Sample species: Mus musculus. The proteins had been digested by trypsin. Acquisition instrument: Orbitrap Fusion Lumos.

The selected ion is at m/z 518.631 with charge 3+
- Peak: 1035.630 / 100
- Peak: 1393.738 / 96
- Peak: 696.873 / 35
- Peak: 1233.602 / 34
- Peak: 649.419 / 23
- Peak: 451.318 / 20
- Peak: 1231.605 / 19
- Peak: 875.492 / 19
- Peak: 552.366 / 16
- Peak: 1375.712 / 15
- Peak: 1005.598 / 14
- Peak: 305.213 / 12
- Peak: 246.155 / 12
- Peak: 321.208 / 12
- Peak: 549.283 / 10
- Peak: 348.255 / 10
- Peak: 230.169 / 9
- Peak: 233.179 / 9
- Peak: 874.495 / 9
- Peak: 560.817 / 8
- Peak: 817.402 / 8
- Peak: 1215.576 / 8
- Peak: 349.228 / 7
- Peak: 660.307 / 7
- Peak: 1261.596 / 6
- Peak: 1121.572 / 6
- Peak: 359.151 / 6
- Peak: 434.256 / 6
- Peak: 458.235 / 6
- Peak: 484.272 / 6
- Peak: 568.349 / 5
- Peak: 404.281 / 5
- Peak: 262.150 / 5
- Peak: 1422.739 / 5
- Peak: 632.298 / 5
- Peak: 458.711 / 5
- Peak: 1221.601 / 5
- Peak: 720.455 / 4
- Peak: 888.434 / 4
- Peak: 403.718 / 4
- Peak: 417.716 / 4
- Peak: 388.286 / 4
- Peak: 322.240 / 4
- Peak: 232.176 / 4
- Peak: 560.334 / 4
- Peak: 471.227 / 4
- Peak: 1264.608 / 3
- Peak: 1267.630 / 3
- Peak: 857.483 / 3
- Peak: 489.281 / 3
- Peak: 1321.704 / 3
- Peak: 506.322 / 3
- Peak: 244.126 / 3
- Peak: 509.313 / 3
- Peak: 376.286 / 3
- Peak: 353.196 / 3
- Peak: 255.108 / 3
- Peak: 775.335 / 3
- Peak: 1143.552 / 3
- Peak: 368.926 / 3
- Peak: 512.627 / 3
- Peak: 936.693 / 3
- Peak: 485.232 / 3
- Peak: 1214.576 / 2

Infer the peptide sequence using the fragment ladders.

Given a precursor m/z of 518.631 and a charge of 3+, the neutral mass equals 1552.871 Da.

y series, C-terminal end first, starting from the mass of water plus a proton (19.018):
y1 451.318: +432.300 = K(+304.21)
y2 552.366: +101.048 = T
y3 649.419: +97.053 = P
y4 720.455: +71.036 = A
y6 1005.598: +285.143 = maybe E + R, or V + W; order not shown
From the end of the y ladder to the whole peptide (MH+): 548.28 = maybe D + E, or M(+15.99) + P, after taking off the terminal +304.21; order not shown

b ions in order from the N-terminus, measured from a proton (1.007):
b1 434.256: +433.249 = E with the terminal +304.21
b2 549.283: +115.027 = D

Putting the steps together: [TMTpro]-ED[gap 285.143]APTK[TMTpro]. This is not a full sequence.

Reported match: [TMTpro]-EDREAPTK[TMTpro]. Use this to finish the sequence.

285.143 = RE (calculated 285.144)
The whole peptide comes to 1552.871 Da, against 1552.871 measured.

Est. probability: 99%
Fragment matches:
649.419	y3+
451.318	y1+
552.366	y2+
1005.598	y6+
305.213	whole tag
549.283	b2+
560.817	y7++
817.402	b4-NH3+
434.256	b1+
720.455	y4+
888.434	b5-NH3+
417.716	b4++
353.196	b3++
512.627	precursor-H2O+++